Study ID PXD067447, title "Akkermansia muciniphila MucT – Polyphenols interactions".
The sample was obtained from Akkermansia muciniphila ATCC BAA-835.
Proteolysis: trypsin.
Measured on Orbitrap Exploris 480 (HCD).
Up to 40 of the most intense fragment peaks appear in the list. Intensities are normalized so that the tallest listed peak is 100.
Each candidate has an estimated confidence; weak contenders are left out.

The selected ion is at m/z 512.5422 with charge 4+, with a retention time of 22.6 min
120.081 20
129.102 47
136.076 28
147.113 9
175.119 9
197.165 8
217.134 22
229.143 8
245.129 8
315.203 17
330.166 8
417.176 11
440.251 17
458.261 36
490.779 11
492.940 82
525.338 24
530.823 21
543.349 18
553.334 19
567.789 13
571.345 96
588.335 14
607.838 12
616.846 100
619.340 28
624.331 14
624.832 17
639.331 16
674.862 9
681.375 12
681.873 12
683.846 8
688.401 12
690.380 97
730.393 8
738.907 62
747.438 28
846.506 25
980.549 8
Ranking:
- KIESLPFGDTIVKKEQSK | 0.99
Molecular formula: C92H155N23O29
Calculated mass: 2046.1361 Da
Intensity explained: 80%
Cleavages seen: 10 of 17
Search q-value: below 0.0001
Observed mass: 2046.140 Da
Order taken from the database: K1-S4, T10-I11, K14-S17
Annotation:
- y1, 147.113
- y5, 619.340
- y6, 747.438
- y7, 846.506
- y9²⁺, 530.823
- y10²⁺, 588.335
- y11²⁺, 616.846
- y12²⁺, 690.380
- y13²⁺, 738.907
- y13³⁺, 492.940
- b4, 458.261
- b5, 571.345
- y1-H2O, 129.102
- y11-H2O²⁺, 607.838
- y12-H2O²⁺, 681.375
- y12-NH3²⁺, 681.873
- y13-NH3²⁺, 730.393
- b4-H2O, 440.251
- b5-H2O, 553.334
- a5, 543.349
- int PF-CO, 217.134
- int PF, 245.129
- int IES, 330.166
- int PFGD, 417.176
- immonium F, 120.081